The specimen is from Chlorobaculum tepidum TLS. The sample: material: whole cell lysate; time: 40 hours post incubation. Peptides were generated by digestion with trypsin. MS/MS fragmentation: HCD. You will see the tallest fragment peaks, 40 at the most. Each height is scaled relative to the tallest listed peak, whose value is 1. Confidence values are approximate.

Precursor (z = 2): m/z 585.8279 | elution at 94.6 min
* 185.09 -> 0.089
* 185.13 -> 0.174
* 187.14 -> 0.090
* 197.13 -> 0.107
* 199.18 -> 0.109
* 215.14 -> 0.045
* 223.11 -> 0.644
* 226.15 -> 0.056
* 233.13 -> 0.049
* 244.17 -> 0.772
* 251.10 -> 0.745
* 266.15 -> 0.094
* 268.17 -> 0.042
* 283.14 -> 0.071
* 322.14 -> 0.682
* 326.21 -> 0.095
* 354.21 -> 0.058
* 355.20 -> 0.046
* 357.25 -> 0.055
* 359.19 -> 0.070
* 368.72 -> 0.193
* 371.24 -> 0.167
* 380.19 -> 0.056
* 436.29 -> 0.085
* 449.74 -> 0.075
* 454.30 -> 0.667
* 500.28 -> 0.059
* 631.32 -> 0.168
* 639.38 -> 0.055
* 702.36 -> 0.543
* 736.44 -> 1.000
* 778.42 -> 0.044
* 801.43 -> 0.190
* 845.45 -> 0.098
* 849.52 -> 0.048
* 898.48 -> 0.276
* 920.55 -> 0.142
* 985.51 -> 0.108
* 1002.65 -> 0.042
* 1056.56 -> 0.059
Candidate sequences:
1. SYALPGQPPLK | 98%
Modifications: none | Chemical formula: C55H87N13O15 | Precursor mass error: -2.7 ppm | Bond coverage: 6 of 10 | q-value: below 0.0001
What each peak is: 736.44 (y(7)+), 251.10 (b(2)+), 322.14 (b(3)+), 454.30 (y(4)+), 223.11 (a(2)+), 368.72 (y(7)++), 185.13 (internal AL), 920.55 (y(9)+), 436.29 (y(4)-H2O+), 283.14 (internal PGQ), 380.19 (internal PGQP), 639.38 (y(6)+), 357.25 (y(3)+), 849.52 (y(8)+), 268.17 (internal LPG)